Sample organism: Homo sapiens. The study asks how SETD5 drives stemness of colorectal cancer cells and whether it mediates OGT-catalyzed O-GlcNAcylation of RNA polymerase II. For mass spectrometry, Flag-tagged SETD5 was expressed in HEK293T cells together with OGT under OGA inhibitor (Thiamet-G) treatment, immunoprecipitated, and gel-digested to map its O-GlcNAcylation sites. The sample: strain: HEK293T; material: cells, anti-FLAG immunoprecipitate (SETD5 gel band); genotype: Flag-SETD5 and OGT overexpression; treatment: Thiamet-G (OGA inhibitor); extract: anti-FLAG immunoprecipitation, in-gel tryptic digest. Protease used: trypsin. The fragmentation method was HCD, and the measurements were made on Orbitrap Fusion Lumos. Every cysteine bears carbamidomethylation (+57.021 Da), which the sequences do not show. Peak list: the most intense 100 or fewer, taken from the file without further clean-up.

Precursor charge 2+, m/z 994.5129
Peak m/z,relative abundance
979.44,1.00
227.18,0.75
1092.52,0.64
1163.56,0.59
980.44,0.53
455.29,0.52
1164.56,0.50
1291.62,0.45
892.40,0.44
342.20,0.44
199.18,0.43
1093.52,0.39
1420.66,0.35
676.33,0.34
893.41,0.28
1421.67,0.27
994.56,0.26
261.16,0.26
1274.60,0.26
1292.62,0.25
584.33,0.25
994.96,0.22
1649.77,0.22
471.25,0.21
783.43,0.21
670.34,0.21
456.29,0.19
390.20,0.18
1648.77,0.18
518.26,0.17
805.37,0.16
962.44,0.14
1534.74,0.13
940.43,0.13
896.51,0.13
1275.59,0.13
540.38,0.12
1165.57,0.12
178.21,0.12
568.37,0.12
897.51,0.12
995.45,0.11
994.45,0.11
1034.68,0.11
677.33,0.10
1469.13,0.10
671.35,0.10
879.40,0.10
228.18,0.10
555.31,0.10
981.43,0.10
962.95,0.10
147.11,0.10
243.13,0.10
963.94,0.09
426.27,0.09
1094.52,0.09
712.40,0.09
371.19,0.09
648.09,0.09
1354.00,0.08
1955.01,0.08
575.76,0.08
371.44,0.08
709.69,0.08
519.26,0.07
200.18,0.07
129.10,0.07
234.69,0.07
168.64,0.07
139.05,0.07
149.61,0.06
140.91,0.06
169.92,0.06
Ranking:
1. ILLDLEQALSSEGTQENK (0.99)
Molecular formula: C84H142N22O33
Mass error: +0.1 ppm
From protein: Cullin-7 (CUL7, Q14999)
Location: 634-651
Order taken from the database: G13-T14
What each peak is:
y1-H2O 129.10
y1 147.11
a2 199.18
a2 iso1 200.18
b2 227.18
b2 iso1 228.18
internal LE 243.13
y2 261.16
internal LLD 342.20
internal LEQ 371.19
y3 390.20
b4 455.29
b4 iso1 456.29
internal LDLE 471.25
y4 518.26
a5 540.38
b5 568.37
y6 676.33
y6 iso1 677.33
y7 805.37
y8 892.40
y8 iso1 893.41
b8 896.51
b8 iso1 897.51
y9 979.44
y9 iso1 980.44
y10 1092.52
y10 iso1 1093.52
y11 1163.56
y11 iso1 1164.56
y11 iso2 1165.57
y12-NH3 1274.60
y12-NH3 iso1 1275.59
y12 1291.62
y12 iso1 1292.62
y13 1420.66
y13 iso1 1421.67
y15 1648.77
y15 iso1 1649.77